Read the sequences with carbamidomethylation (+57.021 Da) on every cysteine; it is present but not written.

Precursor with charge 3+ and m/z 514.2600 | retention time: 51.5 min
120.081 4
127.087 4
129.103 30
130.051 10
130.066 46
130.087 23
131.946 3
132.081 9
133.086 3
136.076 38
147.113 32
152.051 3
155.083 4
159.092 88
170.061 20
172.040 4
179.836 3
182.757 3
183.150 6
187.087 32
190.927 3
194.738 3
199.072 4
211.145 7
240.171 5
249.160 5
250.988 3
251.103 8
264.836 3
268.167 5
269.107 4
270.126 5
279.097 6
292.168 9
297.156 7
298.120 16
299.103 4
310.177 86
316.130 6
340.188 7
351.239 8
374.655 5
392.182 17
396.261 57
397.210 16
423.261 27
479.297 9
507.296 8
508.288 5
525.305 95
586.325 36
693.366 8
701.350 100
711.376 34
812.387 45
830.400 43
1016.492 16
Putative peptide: KGPLEWQ(+0.98)DYIYK - 0.90
PTMs: deamidation on Q7 | Theoretical neutral mass: 1539.7609 Da | Precursor mass error: -1.8 ppm | Share of listed intensity explained: 75% | Bond coverage: 8 of 11 | From protein: Gem-associated protein 6 (GEMIN6, Q8WXD5) | Protein positions: 7-18 | Organism: Homo sapiens | Neutral mass: 1539.758 Da | Stretches of unproven order: K1-L4
What each peak is: 701.35 = y5; 525.31 = b5; 159.09 = W immonium; 310.18 = y2; 396.26 = b4; 812.39 = y6-H2O; 830.40 = y6; 136.08 = Y immonium; 586.33 = y4; 147.11 = y1; 129.10 = y1-H2O; 423.26 = y3; 130.09 = y1-NH3; 392.18 = int(DYI); 298.12 = int(EW-H2O); 397.21 = int(GPLE); 292.17 = y2-H2O; 251.10 = int(DY-CO); 507.30 = b5-H2O; 211.15 = int(PL); 340.19 = int(PLE); 316.13 = int(EW); 183.15 = int(PL-CO); 279.10 = int(DY); 268.17 = int(GPL); 127.09 = int(GP-CO); 155.08 = int(GP); 133.09 = b3-H2O++

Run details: Sample: Homo sapiens. The protease here was trypsin. Fragmentation mode: HCD.